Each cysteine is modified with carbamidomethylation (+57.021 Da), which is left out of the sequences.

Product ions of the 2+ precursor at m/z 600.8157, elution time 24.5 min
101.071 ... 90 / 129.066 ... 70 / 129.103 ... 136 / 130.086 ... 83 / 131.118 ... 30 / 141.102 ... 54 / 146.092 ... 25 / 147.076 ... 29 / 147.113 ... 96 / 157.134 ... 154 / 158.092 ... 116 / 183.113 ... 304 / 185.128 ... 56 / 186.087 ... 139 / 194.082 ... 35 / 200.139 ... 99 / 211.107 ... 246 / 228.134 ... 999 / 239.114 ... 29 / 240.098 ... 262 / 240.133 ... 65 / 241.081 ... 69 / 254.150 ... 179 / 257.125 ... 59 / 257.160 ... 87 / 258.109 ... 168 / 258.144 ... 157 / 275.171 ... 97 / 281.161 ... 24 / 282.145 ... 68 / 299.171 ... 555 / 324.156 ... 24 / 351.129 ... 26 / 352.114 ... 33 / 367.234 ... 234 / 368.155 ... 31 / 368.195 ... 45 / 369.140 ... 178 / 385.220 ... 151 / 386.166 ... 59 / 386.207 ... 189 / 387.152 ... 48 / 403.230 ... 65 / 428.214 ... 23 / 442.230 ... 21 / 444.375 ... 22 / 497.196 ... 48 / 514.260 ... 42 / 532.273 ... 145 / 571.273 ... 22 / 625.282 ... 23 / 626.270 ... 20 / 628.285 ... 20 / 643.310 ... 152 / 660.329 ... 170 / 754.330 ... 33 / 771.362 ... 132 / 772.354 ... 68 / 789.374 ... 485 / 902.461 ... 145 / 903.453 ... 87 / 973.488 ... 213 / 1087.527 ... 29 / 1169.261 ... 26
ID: LNAIEQEQQK
ID confidence: 0.99
Monoisotopic mass: 1199.6146 Da; Error: +1.9 ppm; Backbone bonds with an ion: 9 of 9; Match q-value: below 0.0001; From protein: Peptidase S24-like protein (TPHV1_30110, A0A0B7GZ27); Position in protein: 102-111; Residues whose order the peaks leave open: none
Labelled peaks: 101.071 (Q immonium), 129.103 (y1-H2O+), 130.086 (y1-NH3+), 147.113 (y1+), 157.134 (int. AI-CO), 158.092 (int. NA-CO), 185.128 (int. AI), 186.087 (int. NA), 200.139 (a2+), 211.107 (b2-NH3+), 228.134 (b2+), 240.098 (int. EQ-H2O), 257.125 (int. QQ), 257.160 (y2-H2O+), 258.109 (int. EQ), 258.144 (y2-NH3+), 275.171 (y2+), 281.161 (b3-H2O+), 282.145 (b3-NH3+), 299.171 (b3+), 368.155 (int. QEQ-H2O), 369.140 (int. EQE-H2O), 385.220 (y3-H2O+), 386.166 (int. QEQ), 386.207 (y3-NH3+), 387.152 (int. EQE), 403.230 (y3+), 428.214 (int. NAIE), 442.230 (int. AIEQ), 514.260 (y4-H2O+), 532.273 (y4+), 643.310 (y5-NH3+), 660.329 (y5+), 771.362 (y6-H2O+), 772.354 (y6-NH3+), 789.374 (y6+), 902.461 (y7+), 973.488 (y8+), 1087.527 (y9+)

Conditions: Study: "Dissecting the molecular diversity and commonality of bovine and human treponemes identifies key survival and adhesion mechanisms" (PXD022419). Sample conditions: material: cell pellet. Cleavage enzyme: trypsin. What were the spectra measured on? Q Exactive.